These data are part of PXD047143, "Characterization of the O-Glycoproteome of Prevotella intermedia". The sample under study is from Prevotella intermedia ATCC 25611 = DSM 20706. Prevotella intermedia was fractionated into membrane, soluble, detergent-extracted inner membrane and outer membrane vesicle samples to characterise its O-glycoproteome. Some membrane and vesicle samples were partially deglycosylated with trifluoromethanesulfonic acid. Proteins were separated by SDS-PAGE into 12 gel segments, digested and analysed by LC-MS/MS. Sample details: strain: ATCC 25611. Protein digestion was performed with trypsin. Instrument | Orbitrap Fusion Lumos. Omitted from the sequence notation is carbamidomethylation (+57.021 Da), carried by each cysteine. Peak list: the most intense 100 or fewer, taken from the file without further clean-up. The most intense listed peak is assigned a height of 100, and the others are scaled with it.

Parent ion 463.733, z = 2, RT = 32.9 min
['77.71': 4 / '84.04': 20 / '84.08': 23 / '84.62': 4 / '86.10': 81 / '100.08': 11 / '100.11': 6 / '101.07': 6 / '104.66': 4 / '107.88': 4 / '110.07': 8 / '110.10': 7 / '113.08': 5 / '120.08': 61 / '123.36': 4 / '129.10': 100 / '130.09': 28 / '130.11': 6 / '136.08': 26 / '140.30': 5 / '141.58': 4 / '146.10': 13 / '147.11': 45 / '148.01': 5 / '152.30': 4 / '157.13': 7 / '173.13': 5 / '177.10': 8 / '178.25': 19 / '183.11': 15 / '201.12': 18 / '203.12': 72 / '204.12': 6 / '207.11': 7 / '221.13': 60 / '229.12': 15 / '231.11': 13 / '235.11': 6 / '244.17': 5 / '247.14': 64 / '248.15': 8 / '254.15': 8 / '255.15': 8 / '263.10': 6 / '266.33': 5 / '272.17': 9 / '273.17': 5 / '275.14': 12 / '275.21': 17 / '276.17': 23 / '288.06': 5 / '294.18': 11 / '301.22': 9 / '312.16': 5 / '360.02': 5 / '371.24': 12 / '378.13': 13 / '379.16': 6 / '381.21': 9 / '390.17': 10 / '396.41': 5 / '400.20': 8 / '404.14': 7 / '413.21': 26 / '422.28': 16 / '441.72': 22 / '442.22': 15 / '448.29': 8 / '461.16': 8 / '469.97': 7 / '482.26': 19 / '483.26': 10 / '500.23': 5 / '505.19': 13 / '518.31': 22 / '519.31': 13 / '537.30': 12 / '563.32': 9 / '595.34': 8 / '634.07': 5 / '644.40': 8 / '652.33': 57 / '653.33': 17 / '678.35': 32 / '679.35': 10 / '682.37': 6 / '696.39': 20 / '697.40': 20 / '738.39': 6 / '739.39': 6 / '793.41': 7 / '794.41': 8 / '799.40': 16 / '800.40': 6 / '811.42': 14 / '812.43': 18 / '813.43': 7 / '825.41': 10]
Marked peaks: 147.11: y(1)+ +K, 275.21: y(2)+ +K, 422.28: y(3)+ +F, 537.30: y(4)+ +D, 652.33: y(5)+ +D, 799.40: y(6)+ +F, 400.20: y(6)++, 275.14: b(2)+ +[+26.0157]-TF, 390.17: b(3)+ +D, 505.19: b(4)+ +D, 129.10: y(1)-H2O+, 130.09: y(1)-NH3+, 100.08: a(1)+, 247.14: a(2)+, 378.13: FDD internal, 84.08: imm K-NH3, 120.08: imm F, 130.11: y(1)-H2O+ iso1, 248.15: a(2)+ iso1, 653.33: y(5)+ iso1, 800.40: y(6)+ iso1
Likeliest peptide: [+26.0157]-TFDDFKK, probability 85%
Mods: an acetaldehyde adduct on the N-terminus; Explained intensity: 36%; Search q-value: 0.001; Precursor neutral mass: 925.451 Da; Order not fixed by the main ion series: none